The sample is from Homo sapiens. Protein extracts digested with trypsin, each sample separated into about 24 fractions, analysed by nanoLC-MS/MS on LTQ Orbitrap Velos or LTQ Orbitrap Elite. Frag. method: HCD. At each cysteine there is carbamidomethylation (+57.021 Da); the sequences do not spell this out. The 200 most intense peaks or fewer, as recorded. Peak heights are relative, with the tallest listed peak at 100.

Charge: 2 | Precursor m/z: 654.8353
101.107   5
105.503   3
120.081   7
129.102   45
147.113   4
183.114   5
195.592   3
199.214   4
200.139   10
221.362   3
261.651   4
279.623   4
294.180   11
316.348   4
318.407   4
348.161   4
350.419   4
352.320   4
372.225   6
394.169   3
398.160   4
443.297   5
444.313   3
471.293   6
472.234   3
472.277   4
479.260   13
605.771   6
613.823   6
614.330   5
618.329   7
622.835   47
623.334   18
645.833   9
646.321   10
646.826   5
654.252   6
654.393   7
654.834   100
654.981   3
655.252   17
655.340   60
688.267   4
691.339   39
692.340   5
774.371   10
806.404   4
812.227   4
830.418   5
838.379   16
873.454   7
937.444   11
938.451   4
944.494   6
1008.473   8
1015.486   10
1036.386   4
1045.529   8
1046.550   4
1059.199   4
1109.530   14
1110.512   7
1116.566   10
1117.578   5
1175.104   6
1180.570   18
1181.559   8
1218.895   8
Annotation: 101.107: a1 | 120.081: F immonium | 129.102: y1-18 | 147.113: y1 | 183.114: b2-17 | 200.139: b2 | 294.180: y2 | 372.225: b4 | 443.297: a5 | 471.293: b5 | 479.260: y4 | 618.329: b6 | 622.835: parent-64^2 | 623.334: parent-64^2 iso1 | 645.833: parent-18^2 | 646.321: parent-17^2 | 646.826: parent-17^2 iso1 | 654.834: parent^2 | 655.340: parent^2 iso1 | 691.339: y6 | 692.340: y6 iso1 | 830.418: b8 | 838.379: y7 | 937.444: y8 | 938.451: y8 iso1 | 1008.473: y9 | 1015.486: b10 | 1045.529: y10-64 | 1109.530: y10 | 1116.566: y11-64 | 1117.578: y11-64 iso1 | 1180.570: y11
Putative peptide: KATAVM[Oxidation]PDGQFK
Reliability: near certain
Modifications: oxidation on M6
Molecular formula: C57H93N15O18S
Calculated monoisotopic mass: 1307.6544 Da
Share of listed intensity explained: 74%
Taxon: Homo sapiens
Precursor neutral mass: 1307.656 Da
Order taken from the database: P7-D8, G9-Q10